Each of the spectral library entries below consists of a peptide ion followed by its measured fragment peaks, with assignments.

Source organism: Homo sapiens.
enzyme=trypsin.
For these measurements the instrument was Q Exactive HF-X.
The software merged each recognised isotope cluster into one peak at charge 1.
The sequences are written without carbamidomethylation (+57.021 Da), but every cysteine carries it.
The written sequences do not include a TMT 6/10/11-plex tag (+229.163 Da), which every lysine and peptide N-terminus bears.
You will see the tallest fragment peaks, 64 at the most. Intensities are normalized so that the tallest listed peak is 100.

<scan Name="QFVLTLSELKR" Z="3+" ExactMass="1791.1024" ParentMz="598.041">
<m_z>101.071 102.055 104.053 110.071 120.081 136.076 173.150 175.119 176.160 186.153 188.160 203.113 215.139 230.171 247.145 248.181 301.208 330.235 340.190 343.255 350.179 358.229 376.276 382.735 396.733 414.292 477.304 495.323 505.297 513.361 525.299 576.372 604.367 633.379 645.462 680.377 717.452 749.335 765.466 793.461 801.497 844.512 861.538 974.626 975.566 1029.699 1075.669 1188.754 1195.676 1271.780 1288.824 1435.897 1478.864 1482.879 1563.953 1617.973 1619.977 1635.991 1637.998 1749.092 1775.106 1793.116 1979.252 2141.308</m_z>
<height>7 6 4 24 26 20 5 28 4 5 5 5 4 79 4 11 5 9 11 5 4 22 17 8 5 12 5 5 21 6 6 6 24 6 11 17 8 4 16 9 5 7 7 4 6 8 11 13 4 5 8 20 7 6 5 6 8 36 35 4 8 100 5 4</height>
<label>"Q immonium" "E immonium" "" "" "F immonium" "" "" "y1+" "" "" "" "" "" "cleaved tag" "" "" "" "a1+" "" "" "" "b1+" "" "" "" "" "a2+" "" "b2+" "" "" "a3+" "b3+" "" "y3+" "" "b4+" "" "" "" "" "y5-NH3+" "y5+" "y6+" "" "" "y7+" "y8+" "" "" "" "" "" "" "" "" "" "" "" "" "" "" "" ""</label>
</scan>
Confidence: confident, 99%

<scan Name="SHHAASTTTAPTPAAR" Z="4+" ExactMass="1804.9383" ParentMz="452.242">
<m_z>109.570 110.071 110.768 112.087 115.087 139.087 144.065 150.764 168.956 169.098 171.113 175.119 183.343 193.640 207.627 215.919 215.927 225.353 246.157 250.988 253.656 257.012 269.171 282.168 297.508 306.613 317.685 331.683 332.134 387.037 396.106 401.713 414.247 454.262 493.756 515.295 525.279 587.509 591.321 594.339 612.348 662.358 671.627 681.213 733.396 820.428 885.453 1040.345 1103.625 1337.141 1354.763 1707.085 1727.683</m_z>
<height>7 57 8 8 13 8 10 7 8 8 19 40 8 7 8 24 34 7 7 20 11 9 7 11 8 9 9 65 31 9 19 27 100 40 10 17 9 8 86 13 22 16 8 8 93 38 30 10 9 8 54 10 9</height>
<label>"" "H immonium" "" "R-NH3 immonium" "" "" "" "" "" "internal AP" "" "y1+" "" "" "y4++" "" "" "" "y2+" "" "" "" "" "" "" "" "" "b4++" "" "" "" "b6-H2O++" "y4+" "b2+" "" "y5+" "" "" "b3+" "y6-H2O+" "y6+" "b4+" "" "" "b5+" "b6+" "" "" "" "" "" "" ""</label>
</scan>
Confidence: confident, 99%

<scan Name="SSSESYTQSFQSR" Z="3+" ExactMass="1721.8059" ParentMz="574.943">
<m_z>101.071 102.055 104.053 110.072 119.049 120.081 133.086 136.076 152.107 158.093 175.120 181.062 188.160 199.072 207.114 212.103 214.455 214.465 215.140 223.108 230.115 230.171 236.145 243.109 243.135 274.103 276.101 303.064 311.136 313.244 317.203 356.157 373.185 376.277 392.745 404.235 414.293 459.313 477.325 484.148 484.175 491.269 531.296 537.279 571.538 592.314 596.374 614.384 620.310 624.311 679.346 689.331 697.763 707.343 727.467 735.343 752.370 790.229 814.500 815.504 853.415 994.582 1170.616 1723.038</m_z>
<height>18 24 12 31 3 5 4 56 4 9 20 5 4 6 4 6 12 50 87 6 4 73 4 5 31 4 5 4 5 4 5 6 6 60 3 5 3 4 89 4 3 8 4 10 3 13 32 100 26 27 4 18 3 36 15 5 14 3 10 22 8 4 8 26</height>
<label>"Q immonium" "E immonium" "" "" "" "F immonium" "" "Y immonium" "" "y1-NH3+" "y1+" "" "" "" "" "" "" "" "" "" "" "cleaved tag" "" "" "" "" "" "" "" "" "b1+" "" "y3-NH3+" "" "" "b2+" "" "" "" "" "" "b3+" "" "y4+" "" "a4+" "" "" "b4+" "y5+" "a5+" "b5-H2O+" "" "b5+" "" "y6-NH3+" "y6+" "" "" "" "y7+" "" "" ""</label>
</scan>
Confidence: confident, 99%